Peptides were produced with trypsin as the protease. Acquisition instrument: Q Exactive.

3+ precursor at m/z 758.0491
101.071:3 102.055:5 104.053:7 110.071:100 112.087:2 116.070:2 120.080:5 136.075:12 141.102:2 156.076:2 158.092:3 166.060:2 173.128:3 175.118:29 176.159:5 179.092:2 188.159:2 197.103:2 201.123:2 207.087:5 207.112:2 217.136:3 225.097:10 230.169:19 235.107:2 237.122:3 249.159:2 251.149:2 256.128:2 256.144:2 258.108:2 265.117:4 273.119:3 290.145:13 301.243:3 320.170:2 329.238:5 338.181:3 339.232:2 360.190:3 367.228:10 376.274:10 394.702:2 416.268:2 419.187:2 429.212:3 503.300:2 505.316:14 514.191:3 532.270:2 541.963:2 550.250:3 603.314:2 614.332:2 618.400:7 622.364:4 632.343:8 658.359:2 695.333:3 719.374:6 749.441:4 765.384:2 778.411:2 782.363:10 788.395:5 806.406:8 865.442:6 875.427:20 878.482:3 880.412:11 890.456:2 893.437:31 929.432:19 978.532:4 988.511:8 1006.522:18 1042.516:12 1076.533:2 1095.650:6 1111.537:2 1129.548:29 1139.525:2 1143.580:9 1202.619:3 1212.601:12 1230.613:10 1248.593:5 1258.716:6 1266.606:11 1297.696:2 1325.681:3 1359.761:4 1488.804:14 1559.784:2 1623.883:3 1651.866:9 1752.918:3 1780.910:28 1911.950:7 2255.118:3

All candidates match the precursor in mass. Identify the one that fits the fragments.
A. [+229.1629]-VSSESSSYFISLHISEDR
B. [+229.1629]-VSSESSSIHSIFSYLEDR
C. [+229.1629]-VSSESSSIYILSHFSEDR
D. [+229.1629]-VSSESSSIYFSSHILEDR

Choice B ([+229.1629]-VSSESSSIHSIFSYLEDR).

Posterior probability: 0.99
Identified fragments:
mz,ion
102.06,imm E
110.07,imm H
112.09,imm R-NH3
120.08,imm F
136.08,imm Y
158.09,y1-NH3
173.13,internal-SI-CO
175.12,y1
197.10,internal-HS-CO
201.12,internal-SI
207.09,internal-HS-H2O
207.11,internal-FS-CO
225.10,internal-HS
230.17,cleaved tag
235.11,internal-FS
251.15,internal-IH
273.12,y2-NH3
290.15,y2
301.24,a1
320.17,internal-SIH-H2O
329.24,b1
338.18,internal-SIH
416.27,b2
419.19,y3
503.30,b3
532.27,y4
614.33,b4-H2O
632.34,b4
695.33,y5
719.37,b5
778.41,a6
782.36,y6
788.40,b6-H2O
806.41,b6
865.44,a7
875.43,b7-H2O
893.44,b7
929.43,y7
978.53,a8
988.51,b8-H2O
1006.52,b8
1042.52,y8
1111.54,y9-H2O
1129.55,y9
1143.58,b9
1202.62,a10
1212.60,b10-H2O
1230.61,b10
1248.59,y10-H2O
1266.61,y10
1325.68,b11-H2O
1559.78,b13-H2O